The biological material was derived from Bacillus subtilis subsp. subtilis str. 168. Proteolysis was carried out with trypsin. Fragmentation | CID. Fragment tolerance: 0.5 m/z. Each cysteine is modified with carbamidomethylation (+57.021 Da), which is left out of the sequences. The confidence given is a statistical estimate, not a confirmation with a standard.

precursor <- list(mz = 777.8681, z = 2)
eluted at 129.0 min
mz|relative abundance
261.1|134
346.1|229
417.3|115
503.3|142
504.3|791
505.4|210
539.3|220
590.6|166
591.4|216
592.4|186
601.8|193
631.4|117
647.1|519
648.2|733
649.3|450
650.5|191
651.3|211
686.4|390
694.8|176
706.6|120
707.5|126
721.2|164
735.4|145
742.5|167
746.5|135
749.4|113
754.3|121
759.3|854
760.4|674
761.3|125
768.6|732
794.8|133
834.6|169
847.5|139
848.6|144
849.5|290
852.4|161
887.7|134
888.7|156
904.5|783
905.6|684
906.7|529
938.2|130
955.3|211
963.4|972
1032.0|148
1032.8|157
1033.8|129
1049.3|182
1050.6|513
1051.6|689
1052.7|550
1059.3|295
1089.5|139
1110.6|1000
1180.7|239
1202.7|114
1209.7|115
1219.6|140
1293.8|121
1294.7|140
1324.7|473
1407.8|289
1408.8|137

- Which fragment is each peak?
  539.3 = y5; 686.4 = y6; 849.5 = y7; 963.4 = y8; 1110.6 = y9; 1209.7 = y10; 1324.7 = y11; 346.1 = b3; 706.6 = b6; 852.4 = b7-NH3; 417.3 = a4; 768.6 = parent-H2O 2+

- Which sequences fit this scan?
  {"VMDVFNYFSYAAK": "very strong"}

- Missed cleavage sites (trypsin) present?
  None present.